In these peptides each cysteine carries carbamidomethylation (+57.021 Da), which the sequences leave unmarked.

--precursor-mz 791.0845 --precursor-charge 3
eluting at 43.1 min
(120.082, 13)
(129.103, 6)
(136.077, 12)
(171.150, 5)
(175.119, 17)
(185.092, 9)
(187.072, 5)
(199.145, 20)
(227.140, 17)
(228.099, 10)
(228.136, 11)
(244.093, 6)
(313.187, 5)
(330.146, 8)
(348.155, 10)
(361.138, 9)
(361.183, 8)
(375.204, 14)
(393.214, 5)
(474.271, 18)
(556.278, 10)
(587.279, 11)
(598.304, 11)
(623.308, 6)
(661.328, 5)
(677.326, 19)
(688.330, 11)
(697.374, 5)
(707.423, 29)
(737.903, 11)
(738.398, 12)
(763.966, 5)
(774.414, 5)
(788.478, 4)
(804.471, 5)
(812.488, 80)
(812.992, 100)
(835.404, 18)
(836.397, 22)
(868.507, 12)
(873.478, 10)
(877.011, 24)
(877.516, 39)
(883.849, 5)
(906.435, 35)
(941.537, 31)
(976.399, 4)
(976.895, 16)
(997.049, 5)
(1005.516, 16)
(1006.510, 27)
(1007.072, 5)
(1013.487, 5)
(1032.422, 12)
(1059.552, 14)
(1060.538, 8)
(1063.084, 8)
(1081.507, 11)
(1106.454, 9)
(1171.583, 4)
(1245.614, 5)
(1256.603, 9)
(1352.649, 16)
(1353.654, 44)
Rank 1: SSADQEEPLPHELRPLPVLSR isolated at M+1 (prob. 90%)
Modified residues: none; Bonds covered: 8 of 20; Protein: Germinal-center associated nuclear protein (MCM3AP, O60318); Residues: 679-699; Order not fixed by the main ion series: S1-A3, P10-S20
Ion assignments: 175.119 y1; 707.423 y12++; 763.966 y13++; 812.488 y14++; 877.011 y15++; 941.537 y16++; 1063.084 y18++; 361.138 b4; 868.507 y15-NH3++; 997.049 y17-NH3++; 228.099 b3-H2O; 835.404 b15-NH3++; 812.992 y14++ M+1; 877.516 y15++ M+1

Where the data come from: The sample under study is from Homo sapiens. Protease for the digest: trypsin. MS2 fragmentation method: HCD.